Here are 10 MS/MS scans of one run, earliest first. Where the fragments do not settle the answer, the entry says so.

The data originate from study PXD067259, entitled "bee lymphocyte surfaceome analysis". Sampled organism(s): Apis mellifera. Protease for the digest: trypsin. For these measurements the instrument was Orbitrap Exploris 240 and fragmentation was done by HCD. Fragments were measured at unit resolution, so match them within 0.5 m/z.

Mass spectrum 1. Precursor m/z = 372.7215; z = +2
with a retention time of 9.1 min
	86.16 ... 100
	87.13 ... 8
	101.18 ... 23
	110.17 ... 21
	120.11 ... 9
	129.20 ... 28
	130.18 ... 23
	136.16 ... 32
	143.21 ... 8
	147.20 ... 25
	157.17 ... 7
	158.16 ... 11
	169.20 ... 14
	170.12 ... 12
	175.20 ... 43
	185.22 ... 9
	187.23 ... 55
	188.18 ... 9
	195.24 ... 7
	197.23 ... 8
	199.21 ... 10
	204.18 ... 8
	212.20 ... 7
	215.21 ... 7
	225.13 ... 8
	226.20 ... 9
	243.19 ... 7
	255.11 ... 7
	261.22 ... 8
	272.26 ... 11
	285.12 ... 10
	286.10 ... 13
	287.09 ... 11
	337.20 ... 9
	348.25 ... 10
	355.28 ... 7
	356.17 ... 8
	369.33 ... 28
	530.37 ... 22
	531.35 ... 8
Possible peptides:
* RIDVGGK - 0.35
* EGVVRGK - 0.05
Different peptides fit this precursor.
Peak annotations, taking the likeliest candidate: 86.16 is immonium L/I, 129.20 is a1 or y1-18, 147.20 is y1, 204.18 is y2, 243.19 is y3-18, 261.22 is y3

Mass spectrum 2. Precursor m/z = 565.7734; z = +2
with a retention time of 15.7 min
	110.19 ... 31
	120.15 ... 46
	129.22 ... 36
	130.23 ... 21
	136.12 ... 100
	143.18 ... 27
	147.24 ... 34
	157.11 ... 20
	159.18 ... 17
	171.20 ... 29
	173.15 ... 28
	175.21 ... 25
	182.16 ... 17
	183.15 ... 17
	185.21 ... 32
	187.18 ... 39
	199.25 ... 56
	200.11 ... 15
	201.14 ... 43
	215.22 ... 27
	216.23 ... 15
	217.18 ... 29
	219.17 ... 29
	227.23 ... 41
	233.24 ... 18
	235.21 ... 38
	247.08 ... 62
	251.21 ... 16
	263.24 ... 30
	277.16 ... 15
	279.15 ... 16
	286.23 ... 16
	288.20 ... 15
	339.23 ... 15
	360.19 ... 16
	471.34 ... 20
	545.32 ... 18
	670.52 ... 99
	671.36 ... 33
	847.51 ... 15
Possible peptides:
* MDVDPPETVK - 0.60
Peak annotations: 129.22 is y1-18, 147.24 is y1, 219.17 is a2, 247.08 is b2, 670.52 is y6, 671.36 is y6 M+1

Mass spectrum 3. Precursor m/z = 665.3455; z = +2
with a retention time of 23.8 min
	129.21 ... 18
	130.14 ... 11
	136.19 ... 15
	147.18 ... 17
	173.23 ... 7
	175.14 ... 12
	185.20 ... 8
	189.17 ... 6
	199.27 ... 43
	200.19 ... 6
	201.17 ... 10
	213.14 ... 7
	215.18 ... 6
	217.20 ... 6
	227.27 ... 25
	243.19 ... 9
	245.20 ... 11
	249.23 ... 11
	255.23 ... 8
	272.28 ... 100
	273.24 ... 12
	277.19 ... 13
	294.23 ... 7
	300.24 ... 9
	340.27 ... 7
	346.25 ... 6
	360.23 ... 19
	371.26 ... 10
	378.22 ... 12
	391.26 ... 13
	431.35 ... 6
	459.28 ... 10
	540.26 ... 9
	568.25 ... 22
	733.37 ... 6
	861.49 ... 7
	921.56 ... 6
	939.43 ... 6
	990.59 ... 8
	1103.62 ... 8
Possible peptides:
* LILEQMQSDPR - 0.95
Mods: none
Chemical formula: C56H96N16O19S
Theoretical neutral mass: 1328.6758 Da
Precursor error: +0.5 ppm
Explained intensity: 43%
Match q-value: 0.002
Species: Apis mellifera
Peak annotations: 175.14 is y1, 199.27 is a2, 227.27 is b2, 255.23 is y2-17, 272.28 is y2, 340.27 is b3, 431.35 is y7^2+, 733.37 is y6, 861.49 is y7, 990.59 is y8, 1103.62 is y9

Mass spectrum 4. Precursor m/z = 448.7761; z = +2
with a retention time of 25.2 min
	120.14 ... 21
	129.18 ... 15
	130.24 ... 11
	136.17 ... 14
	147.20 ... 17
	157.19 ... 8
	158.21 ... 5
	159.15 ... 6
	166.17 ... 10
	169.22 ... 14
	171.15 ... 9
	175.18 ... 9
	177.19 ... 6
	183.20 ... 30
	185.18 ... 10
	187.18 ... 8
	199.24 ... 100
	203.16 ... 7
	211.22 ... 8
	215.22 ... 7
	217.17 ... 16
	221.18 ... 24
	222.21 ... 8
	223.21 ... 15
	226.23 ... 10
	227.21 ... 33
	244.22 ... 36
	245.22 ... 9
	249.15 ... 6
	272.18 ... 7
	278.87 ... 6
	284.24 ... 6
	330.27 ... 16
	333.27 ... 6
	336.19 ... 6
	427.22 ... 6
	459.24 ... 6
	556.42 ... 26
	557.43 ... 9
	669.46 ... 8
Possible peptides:
* ESLIPIPK - 0.75
Peak annotations: 129.18 is y1-18, 147.20 is y1, 199.24 is b2-18, 217.17 is b2, 226.23 is y2-18, 244.22 is y2, 284.24 is y5^2+, 330.27 is b3

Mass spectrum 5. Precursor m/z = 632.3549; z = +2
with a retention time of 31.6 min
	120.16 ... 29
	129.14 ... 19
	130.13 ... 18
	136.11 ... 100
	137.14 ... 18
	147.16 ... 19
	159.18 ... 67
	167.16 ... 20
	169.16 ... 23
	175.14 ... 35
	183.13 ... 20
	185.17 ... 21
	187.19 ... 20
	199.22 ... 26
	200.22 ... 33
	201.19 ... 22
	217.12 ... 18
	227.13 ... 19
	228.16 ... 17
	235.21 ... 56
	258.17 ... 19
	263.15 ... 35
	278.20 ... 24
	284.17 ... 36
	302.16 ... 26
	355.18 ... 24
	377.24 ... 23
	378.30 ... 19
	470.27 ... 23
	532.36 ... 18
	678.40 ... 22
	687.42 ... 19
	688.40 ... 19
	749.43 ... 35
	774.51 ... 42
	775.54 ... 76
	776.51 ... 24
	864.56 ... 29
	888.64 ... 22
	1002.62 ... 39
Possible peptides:
* VYNISGVGSIVR - 0.75
Peak annotations: 136.11 is immonium Y, 175.14 is y1, 235.21 is a2, 263.15 is b2, 377.24 is b3, 687.42 is y7, 774.51 is y8

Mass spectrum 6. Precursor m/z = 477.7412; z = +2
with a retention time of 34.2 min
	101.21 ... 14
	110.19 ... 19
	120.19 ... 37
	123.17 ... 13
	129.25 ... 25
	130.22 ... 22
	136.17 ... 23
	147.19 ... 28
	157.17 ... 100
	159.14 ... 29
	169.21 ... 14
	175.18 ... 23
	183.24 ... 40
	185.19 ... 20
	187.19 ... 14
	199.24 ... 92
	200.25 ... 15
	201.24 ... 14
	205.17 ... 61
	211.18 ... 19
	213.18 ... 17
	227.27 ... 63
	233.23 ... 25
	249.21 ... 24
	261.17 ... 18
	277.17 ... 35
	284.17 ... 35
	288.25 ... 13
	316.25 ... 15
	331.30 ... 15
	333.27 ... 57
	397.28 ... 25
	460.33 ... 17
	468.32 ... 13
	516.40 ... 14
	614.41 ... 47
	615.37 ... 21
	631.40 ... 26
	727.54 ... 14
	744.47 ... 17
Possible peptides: not identified

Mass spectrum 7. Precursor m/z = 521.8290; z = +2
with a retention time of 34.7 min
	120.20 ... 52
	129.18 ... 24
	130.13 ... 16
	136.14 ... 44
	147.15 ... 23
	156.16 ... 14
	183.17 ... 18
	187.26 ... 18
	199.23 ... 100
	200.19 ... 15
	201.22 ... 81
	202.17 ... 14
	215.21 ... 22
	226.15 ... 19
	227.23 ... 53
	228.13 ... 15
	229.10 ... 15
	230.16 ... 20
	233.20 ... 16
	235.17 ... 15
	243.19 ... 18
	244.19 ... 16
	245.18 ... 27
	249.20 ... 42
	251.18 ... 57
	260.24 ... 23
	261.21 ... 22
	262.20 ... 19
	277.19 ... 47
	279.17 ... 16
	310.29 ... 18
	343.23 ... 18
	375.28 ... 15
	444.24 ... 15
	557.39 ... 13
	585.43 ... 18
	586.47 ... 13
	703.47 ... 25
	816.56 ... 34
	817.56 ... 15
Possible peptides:
* IIITINDIK - 0.90
Mods: none
Chemical formula: C48H87N11O14
Theoretical neutral mass: 1041.6434 Da
Precursor error: +0.0 ppm
Explained intensity: 33%
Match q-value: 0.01
Species: Apis mellifera
Peak annotations: 129.18 is y1-18, 147.15 is y1, 199.23 is a2, 227.23 is b2, 243.19 is y2-17, 245.18 is y4^2+, 260.24 is y2, 375.28 is y3, 703.47 is y6, 816.56 is y7, 817.56 is y7 M+1

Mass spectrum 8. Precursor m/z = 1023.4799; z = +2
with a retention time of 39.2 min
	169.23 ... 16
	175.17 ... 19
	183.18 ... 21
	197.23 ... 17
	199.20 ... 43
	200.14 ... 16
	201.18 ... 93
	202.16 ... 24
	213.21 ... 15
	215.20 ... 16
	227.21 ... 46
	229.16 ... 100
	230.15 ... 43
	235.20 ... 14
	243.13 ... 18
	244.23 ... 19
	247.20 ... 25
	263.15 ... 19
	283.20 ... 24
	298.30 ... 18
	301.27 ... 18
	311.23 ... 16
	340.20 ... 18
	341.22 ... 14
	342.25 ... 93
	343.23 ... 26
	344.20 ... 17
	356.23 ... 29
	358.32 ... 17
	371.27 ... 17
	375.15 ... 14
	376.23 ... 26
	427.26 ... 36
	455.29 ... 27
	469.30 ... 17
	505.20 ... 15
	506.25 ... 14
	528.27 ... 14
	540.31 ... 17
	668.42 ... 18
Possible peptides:
* DILIYHKDEFDM(+15.99)NITY - 0.35
Peak annotations: 201.18 is a2, 229.16 is b2, 283.20 is y2, 342.25 is b3, 427.26 is a4, 455.29 is b4

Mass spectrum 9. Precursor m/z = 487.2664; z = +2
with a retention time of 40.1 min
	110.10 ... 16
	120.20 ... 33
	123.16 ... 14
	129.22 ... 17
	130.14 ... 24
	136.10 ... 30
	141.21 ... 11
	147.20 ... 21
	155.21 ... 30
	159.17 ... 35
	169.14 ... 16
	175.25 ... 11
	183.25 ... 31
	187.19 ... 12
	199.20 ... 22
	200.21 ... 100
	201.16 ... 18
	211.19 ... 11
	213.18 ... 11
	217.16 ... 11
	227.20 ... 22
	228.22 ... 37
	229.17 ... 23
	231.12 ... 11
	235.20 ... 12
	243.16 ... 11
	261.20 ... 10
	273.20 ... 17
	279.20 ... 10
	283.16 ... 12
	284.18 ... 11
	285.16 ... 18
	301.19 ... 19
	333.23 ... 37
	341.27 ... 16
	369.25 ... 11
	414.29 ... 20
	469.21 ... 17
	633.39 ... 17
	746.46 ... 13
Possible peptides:
* NLINWWK - 0.60
Peak annotations: 129.22 is y1-18, 130.14 is y1-17, 147.20 is y1, 159.17 is immonium W, 200.21 is a2, 211.19 is b2-17, 228.22 is b2, 333.23 is y2, 341.27 is b3, 633.39 is y4, 746.46 is y5

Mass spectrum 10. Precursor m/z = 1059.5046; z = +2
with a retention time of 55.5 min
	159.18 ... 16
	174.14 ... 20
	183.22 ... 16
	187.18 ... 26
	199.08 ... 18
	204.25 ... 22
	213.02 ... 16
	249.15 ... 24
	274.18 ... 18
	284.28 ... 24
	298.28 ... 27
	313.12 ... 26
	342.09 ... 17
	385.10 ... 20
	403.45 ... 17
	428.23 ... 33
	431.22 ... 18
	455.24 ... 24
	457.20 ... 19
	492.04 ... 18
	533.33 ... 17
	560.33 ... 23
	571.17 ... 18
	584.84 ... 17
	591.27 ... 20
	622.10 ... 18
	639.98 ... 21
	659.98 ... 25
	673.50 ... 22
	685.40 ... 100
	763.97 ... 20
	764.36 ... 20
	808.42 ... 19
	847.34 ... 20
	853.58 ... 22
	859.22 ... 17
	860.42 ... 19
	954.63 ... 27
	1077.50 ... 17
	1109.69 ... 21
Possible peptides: no reliable match